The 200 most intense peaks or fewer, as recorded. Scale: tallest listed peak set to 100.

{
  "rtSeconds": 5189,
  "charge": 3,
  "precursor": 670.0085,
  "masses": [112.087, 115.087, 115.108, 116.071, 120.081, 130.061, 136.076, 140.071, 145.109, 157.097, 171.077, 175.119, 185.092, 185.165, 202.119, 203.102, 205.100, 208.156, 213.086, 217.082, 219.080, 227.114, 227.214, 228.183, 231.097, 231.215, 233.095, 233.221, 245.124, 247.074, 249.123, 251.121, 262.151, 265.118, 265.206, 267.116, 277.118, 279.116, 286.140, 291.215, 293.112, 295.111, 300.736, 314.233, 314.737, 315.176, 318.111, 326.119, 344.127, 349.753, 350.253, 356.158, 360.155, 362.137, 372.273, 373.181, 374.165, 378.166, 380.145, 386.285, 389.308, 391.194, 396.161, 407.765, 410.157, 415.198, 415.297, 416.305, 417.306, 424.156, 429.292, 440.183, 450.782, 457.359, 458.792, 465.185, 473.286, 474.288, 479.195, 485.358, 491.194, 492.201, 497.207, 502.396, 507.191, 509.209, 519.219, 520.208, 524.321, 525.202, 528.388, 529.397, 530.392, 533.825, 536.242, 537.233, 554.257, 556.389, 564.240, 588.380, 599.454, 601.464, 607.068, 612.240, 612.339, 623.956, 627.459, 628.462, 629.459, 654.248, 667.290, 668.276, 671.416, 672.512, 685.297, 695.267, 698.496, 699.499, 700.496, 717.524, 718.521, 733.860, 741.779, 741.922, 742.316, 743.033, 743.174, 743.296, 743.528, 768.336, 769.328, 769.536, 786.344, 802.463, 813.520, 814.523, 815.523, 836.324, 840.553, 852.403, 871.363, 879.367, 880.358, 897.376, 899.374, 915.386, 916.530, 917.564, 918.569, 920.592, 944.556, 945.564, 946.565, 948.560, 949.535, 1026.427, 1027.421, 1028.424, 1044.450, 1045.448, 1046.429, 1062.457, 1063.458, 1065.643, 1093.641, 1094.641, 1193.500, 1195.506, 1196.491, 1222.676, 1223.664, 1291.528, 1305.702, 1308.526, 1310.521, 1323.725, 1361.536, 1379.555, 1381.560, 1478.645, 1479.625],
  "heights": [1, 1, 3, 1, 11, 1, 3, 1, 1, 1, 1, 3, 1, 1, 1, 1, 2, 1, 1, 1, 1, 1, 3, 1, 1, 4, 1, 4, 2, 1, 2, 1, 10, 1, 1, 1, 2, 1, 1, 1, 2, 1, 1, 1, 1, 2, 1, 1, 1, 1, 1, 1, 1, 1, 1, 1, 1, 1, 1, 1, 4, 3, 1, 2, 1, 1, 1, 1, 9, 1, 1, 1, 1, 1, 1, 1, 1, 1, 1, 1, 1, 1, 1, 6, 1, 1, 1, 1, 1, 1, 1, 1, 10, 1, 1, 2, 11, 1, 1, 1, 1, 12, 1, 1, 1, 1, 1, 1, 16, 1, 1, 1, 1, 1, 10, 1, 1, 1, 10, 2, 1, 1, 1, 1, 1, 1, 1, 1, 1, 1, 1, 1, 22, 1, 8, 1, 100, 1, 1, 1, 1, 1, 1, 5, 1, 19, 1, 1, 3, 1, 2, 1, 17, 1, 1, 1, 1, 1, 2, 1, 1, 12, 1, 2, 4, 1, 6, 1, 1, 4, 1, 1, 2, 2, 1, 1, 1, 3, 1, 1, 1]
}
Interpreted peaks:
112.087  imm(R-NH3)
115.108  tag reporter
120.081  imm(F)
136.076  imm(Y)
145.109  whole tag
175.119  y1
203.102  internal ET-CO
205.100  internal TM-CO
213.086  internal ET-H2O
217.082  internal ES
219.080  internal DM-CO
231.097  internal ET
233.095  internal TM
245.124  y2-NH3
247.074  internal DM
249.123  internal FE-CO
251.121  internal MF-CO
262.151  y2
265.118  internal YE-CO
267.116  internal MY-CO
277.118  internal FE
279.116  internal MF
286.140  internal VAD
293.112  internal YE
295.111  internal MY
318.111  internal ADM
344.127  internal ETM-H2O
360.155  internal FET-H2O
362.137  internal ETM
373.181  y3-H2O
374.165  y3-NH3
378.166  internal FET
380.145  internal YES
389.308  a1
391.194  y3
396.161  internal TMY
417.306  b1
424.156  internal MYE
502.396  a2
509.209  internal MFET
525.202  internal ETMY
530.392  b2
536.242  y4-H2O
537.233  y4-NH3
554.257  y4
601.464  a3
629.459  b3
667.290  y5-H2O
668.276  y5-NH3
685.297  y5
700.496  b4
768.336  y6-H2O
786.344  y6
815.523  b5
897.376  y7-H2O
915.386  y7
918.569  a6
946.565  b6
1044.450  y8-H2O
1045.448  y8-H2O+i
1062.457  y8
1063.458  y8+i
1065.643  a7
1093.641  b7
1094.641  b7+i
1193.500  y9
1222.676  b8
1305.702  b9-H2O
1308.526  y10
1323.725  b9
1379.555  y11
Candidate: (+144.10)-K(+144.10)LVADMFETMYESR [99%]
Modifications: an iTRAQ 4-plex tag on the N-terminus and an iTRAQ 4-plex tag on K1
Formula: C83[13C]6H142N20[15N]2O26S2
Calculated monoisotopic mass: 2007.0049 Da
Error: -0.6 ppm
Backbone bonds with an ion: 13 of 13
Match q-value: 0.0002
Precursor neutral mass: 2007.004 Da

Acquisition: Sample origin: Neisseria gonorrhoeae. Recorded for this sample: material: cells; medium: GC agar; time: 20 h growth; extract: whole-cell lysate, tryptic peptides; itraq channels: reference strain ATCC 49226 (114) and three cephalosporin-resistant clinical isolates (115, 116, 117). Protease: trypsin. Spectra were acquired on Q Exactive.